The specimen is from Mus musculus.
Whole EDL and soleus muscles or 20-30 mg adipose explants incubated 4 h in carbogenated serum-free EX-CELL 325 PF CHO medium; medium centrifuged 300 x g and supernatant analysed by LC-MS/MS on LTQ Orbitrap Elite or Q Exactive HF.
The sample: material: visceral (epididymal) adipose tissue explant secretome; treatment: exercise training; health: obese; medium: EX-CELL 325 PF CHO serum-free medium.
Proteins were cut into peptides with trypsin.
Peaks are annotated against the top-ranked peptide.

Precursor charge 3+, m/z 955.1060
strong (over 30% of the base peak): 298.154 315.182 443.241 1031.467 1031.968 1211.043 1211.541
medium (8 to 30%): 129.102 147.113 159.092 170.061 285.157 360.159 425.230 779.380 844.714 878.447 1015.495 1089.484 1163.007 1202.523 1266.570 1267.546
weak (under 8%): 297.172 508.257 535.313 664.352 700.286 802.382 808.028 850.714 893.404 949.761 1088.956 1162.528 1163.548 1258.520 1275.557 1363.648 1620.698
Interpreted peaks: 147.113 -> y1 +K, 535.313 -> y5, 664.352 -> y6 +E, 779.380 -> y7 +D, 878.447 -> y8 +V, 508.257 -> y9(2+) +H, 1031.467 -> y18(2+), 1211.043 -> y21(2+) +PFD, 315.182 -> b2 +WK, 443.241 -> b3 +Q, 802.382 -> b6 +PFD, 129.102 -> y1-18, 1202.523 -> y21-17(2+), 297.172 -> b2-18, 298.154 -> b2-17, 425.230 -> b3-18, 360.159 -> int. PFD, 159.092 -> imm. W, 1031.968 -> y18(2+) M+1
Assignment: WKQPFDPENTEEAEFHVDESTTVK
P(correct): 90%
Elemental formula: C127H183N31O45; Calculated monoisotopic mass: 2862.2984 Da; Error: -0.8 ppm; Explained intensity: 58%; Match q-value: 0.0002; Neutral mass: 2862.296 Da